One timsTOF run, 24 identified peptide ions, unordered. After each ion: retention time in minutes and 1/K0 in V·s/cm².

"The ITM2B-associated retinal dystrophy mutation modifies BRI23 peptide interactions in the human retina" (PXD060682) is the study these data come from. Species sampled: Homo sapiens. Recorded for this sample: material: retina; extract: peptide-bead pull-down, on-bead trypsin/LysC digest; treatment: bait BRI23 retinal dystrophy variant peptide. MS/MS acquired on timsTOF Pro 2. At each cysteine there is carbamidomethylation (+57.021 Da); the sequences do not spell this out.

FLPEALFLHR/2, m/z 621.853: 36.7 min, 1/K0 0.981
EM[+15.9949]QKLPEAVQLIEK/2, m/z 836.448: 31.0 min, 1/K0 1.088
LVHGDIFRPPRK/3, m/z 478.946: 13.4 min, 1/K0 0.789
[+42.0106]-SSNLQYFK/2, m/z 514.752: 8.0 min, 1/K0 0.841
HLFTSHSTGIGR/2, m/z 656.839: 10.4 min, 1/K0 0.980
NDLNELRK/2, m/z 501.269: 9.4 min, 1/K0 0.841
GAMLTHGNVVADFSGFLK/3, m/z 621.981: 38.4 min, 1/K0 0.924
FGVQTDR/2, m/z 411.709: 10.0 min, 1/K0 0.765
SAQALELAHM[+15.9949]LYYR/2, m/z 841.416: 36.3 min, 1/K0 1.132
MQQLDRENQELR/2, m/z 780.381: 11.3 min, 1/K0 1.046
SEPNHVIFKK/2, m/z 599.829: 8.8 min, 1/K0 0.902
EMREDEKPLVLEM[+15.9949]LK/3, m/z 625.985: 33.0 min, 1/K0 0.863
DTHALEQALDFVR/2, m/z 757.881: 36.5 min, 1/K0 1.063
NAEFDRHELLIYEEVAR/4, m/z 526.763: 32.4 min, 1/K0 0.825
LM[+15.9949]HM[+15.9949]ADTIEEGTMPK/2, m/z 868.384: 23.3 min, 1/K0 1.188
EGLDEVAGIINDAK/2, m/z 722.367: 34.5 min, 1/K0 1.000
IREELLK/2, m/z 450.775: 12.0 min, 1/K0 0.846
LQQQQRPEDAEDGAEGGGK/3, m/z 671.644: 6.8 min, 1/K0 0.856
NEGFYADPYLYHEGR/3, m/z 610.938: 26.9 min, 1/K0 0.885
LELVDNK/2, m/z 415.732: 13.8 min, 1/K0 0.783
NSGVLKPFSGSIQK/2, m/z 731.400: 19.8 min, 1/K0 1.067
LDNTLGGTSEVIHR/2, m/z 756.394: 17.2 min, 1/K0 1.093
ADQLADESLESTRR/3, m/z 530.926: 13.7 min, 1/K0 0.823
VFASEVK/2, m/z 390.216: 13.3 min, 1/K0 0.752